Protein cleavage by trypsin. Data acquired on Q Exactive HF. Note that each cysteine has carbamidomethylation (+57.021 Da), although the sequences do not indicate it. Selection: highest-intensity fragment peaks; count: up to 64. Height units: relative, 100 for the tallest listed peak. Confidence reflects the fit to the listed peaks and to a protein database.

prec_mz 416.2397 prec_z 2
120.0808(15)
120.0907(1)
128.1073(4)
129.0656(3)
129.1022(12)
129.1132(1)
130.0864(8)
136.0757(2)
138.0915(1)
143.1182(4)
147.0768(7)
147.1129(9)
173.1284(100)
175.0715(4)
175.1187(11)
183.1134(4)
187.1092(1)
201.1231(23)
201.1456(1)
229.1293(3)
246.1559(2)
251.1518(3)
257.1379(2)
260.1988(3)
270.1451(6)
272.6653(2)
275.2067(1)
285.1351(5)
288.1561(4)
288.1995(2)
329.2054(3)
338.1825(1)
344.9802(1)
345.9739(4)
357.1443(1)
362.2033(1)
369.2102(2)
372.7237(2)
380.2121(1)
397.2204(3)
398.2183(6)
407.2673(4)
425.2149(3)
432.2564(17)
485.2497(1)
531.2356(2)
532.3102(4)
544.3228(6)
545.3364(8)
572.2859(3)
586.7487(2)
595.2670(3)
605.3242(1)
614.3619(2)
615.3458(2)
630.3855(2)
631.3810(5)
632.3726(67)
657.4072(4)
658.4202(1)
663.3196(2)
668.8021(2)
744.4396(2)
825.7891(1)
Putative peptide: SSLHFIK (98%)
Matched intensity: 26%
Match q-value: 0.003
Observed mass: 830.465 Da
Peptide ends: one end was not made by the enzyme
Residues whose order the peaks leave open: none
Fragment assignments: {"147.11": "y1", "260.20": "y2", "407.27": "y3", "544.32": "y4", "272.67": "y4^2", "657.41": "y5", "329.21": "y5^2", "744.44": "y6", "372.72": "y6^2", "175.07": "b2", "288.16": "b3", "425.21": "b4", "572.29": "b5", "129.10": "y1-H2O", "130.09": "y1-NH3", "270.15": "b3-H2O", "147.08": "a2", "397.22": "a4", "338.18": "int. SLH", "398.22": "int. LHF", "485.25": "int. SLHF", "120.08": "F immonium"}